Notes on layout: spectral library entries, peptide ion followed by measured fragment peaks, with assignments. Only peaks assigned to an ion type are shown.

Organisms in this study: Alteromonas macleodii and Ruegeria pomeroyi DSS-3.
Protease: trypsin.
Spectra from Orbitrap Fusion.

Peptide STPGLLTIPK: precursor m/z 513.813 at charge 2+
BEGIN PEAKS
161.092 33 (a2+)
189.087 30 (b2+)
226.155 17 (y2-H2O+)
244.165 98 (y2+)
268.165 35 (internal PGL)
357.248 9 (y3+)
381.250 19 (internal PGLL)
385.244 7 (internal GLLT)
419.773 100 (y8++)
458.300 9 (y4+)
482.298 21 (internal PGLLT)
571.382 13 (y5+)
595.378 13 (internal PGLLTI)
684.463 9 (y6+)
741.486 35 (y7+)
838.538 33 (y8+)
END PEAKS
Probability correct: 99%

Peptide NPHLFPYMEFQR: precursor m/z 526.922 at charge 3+
BEGIN PEAKS
158.092 8 (y1-NH3+)
175.119 51 (y1+)
195.076 5 (b2-NH3+)
223.155 8 (internal HL-CO)
233.094 5 (internal ME-CO)
233.128 18 (internal PY-CO)
235.118 14 (internal PH)
251.150 38 (internal HL)
261.090 12 (internal ME)
261.122 6 (internal PY)
276.134 8 (internal FQ)
286.151 19 (y2-NH3+)
303.177 15 (y2+)
331.150 28 (b3-H2O+)
348.202 6 (internal PHL)
349.161 15 (b3+)
353.687 8 (b6++)
398.218 35 (internal HLF)
433.219 8 (y3-NH3+)
444.235 6 (b4-H2O+)
445.220 7 (b4-NH3+)
450.245 68 (y3+)
462.245 20 (b4+)
495.273 7 (internal PHLF)
561.275 13 (y4-H2O+)
579.288 100 (y4+)
591.303 7 (b5-H2O+)
592.288 17 (b5-NH3+)
609.314 68 (b5+)
706.364 6 (b6+)
710.327 92 (y5+)
841.434 6 (a7+)
869.425 10 (b7+)
873.389 23 (y6+)
970.444 6 (y7+)
END PEAKS
Probability correct: 99%

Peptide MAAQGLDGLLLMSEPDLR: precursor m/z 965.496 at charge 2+
BEGIN PEAKS
158.092 5 (y1-NH3+)
171.112 7 (internal GL)
175.090 11 (a2+)
175.119 34 (y1+)
200.104 7 (internal AQ)
203.085 38 (b2+)
213.086 6 (internal PD)
227.101 6 (internal EP)
245.130 7 (internal LM)
274.122 9 (b3+)
288.203 100 (y2+)
500.281 54 (y4+)
629.328 12 (y5+)
716.352 38 (y6+)
847.403 44 (y7+)
960.476 58 (y8+)
1073.572 53 (y9+)
1243.668 46 (y11+)
1358.701 49 (y12+)
1528.808 47 (y14+)
END PEAKS
Probability correct: 99%

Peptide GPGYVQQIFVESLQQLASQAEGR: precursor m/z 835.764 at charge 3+
BEGIN PEAKS
155.081 6 (b2+)
157.134 3 (internal LA-CO)
159.075 4 (internal AS)
173.129 6 (internal SL-CO)
175.119 17 (y1+)
185.128 4 (internal LA)
201.086 4 (internal AE)
201.123 8 (internal SL)
212.102 6 (b3+)
214.155 4 (internal QI-CO)
229.118 13 (internal VE)
232.141 31 (y2+)
242.149 16 (internal QI)
247.144 4 (internal FV)
257.124 8 (internal QQ)
329.179 5 (internal SLQ)
361.182 16 (y3+)
370.208 5 (internal QQI)
432.218 16 (y4+)
474.237 17 (b5+)
560.278 7 (y5+)
602.294 7 (b6+)
647.310 62 (y6+)
718.347 100 (y7+)
730.349 13 (b7+)
831.431 50 (y8+)
843.435 27 (b8+)
942.463 6 (y9-NH3+)
959.486 45 (y9+)
990.505 27 (b9+)
1070.526 7 (y10-NH3+)
1087.548 31 (y10+)
1287.657 15 (y12+)
END PEAKS
Probability correct: 99%